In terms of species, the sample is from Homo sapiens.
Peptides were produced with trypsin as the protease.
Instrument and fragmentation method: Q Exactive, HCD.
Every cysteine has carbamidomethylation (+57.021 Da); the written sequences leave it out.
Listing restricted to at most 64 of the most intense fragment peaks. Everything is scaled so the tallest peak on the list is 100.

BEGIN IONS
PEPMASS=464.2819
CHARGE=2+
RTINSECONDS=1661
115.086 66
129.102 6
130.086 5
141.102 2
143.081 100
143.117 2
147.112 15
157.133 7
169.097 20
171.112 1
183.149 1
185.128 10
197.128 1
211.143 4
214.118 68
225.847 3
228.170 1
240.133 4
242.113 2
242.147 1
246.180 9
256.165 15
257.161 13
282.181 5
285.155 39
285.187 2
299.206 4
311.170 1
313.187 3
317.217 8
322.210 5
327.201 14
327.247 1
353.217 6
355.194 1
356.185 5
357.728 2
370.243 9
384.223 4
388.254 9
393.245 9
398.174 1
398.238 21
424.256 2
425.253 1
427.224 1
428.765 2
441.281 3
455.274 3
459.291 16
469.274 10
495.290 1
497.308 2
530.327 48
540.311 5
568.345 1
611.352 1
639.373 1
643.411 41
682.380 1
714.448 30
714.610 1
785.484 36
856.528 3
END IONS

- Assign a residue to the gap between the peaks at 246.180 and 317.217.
  For a gap of 71.037, the match is alanine (A), with residue mass 71.037.

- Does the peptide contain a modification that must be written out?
  No, none.

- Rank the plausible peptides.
  AAAALAAAAVK
Confidence: 99%

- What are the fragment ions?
  115.086 = a2 | 129.102 = y1-H2O | 130.086 = y1-NH3 | 143.081 = b2 | 143.117 = int AV-CO | 147.112 = y1 | 157.133 = int AL-CO | 171.112 = int AV | 185.128 = int AL | 214.118 = b3 | 228.170 = y2-H2O | 242.147 = int AAV | 246.180 = y2 | 256.165 = int AAL | 257.161 = a4 | 285.155 = b4 | 299.206 = y3-H2O | 313.187 = int AAAV | 317.217 = y3 | 322.210 = y7²⁺ | 327.201 = int AAAL | 357.728 = y8²⁺ | 370.243 = y4-H2O | 388.254 = y4 | 393.245 = y9²⁺ | 398.238 = b5 | 428.765 = y10²⁺ | 441.281 = a6 | 455.274 = precursor-H2O²⁺ | 459.291 = y5 | 469.274 = b6 | 530.327 = y6 | 540.311 = b7 | 611.352 = b8 | 643.411 = y7 | 682.380 = b9 | 714.448 = y8 | 785.484 = y9 | 856.528 = y10

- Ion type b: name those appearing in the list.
  b2, b3, b4, b5, b6, b7, b8 and b9.